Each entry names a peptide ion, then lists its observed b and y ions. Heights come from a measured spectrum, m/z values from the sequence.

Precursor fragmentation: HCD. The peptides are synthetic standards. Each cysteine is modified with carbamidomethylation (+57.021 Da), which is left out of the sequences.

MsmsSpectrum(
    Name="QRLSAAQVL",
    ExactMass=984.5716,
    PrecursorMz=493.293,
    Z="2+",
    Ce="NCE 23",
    mzs=[132.102,231.170,314.182,359.229,378.212,427.746,485.283,556.320,627.357,755.416,854.484],
    intensities=[8,27,5,2,64,39,2,4,13,100,15],
    ann=["y1","y2","b6^2","y3","b7^2","b8^2","b4","b5","b6","b7","b8"]
)

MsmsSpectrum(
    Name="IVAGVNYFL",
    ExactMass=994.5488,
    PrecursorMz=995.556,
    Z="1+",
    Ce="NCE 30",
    mzs=[213.160,279.170,284.197,341.218,440.287,442.234,554.330,556.277,655.345,717.393,864.461],
    intensities=[44,38,14,100,29,7,28,7,5,38,8],
    ann=["b2","y2","b3","b4","b5","y3","b6","y4","y5","b7","b8"]
)

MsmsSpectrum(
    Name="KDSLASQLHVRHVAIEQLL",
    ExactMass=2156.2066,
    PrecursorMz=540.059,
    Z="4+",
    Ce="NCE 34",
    mzs=[132.102,244.129,245.186,331.161,444.245,458.253,490.762,491.276,514.955,515.282,552.650,595.664,618.346,638.350,676.045,686.876,730.373,736.410,771.929,828.471,843.457,892.992,957.021,980.516],
    intensities=[100,8,17,2,2,6,4,15,72,63,36,95,4,58,2,17,3,21,54,25,4,57,23,2],
    ann=["y1","b2","y2","b3","b4","b12^3","b9^2","b13^3","b14^3","b5","b15^3","b16^3","b11^2","b17^3","b18^3","b12^2","b7","b13^2","b14^2","b15^2","b8","b16^2","b17^2","b9"]
)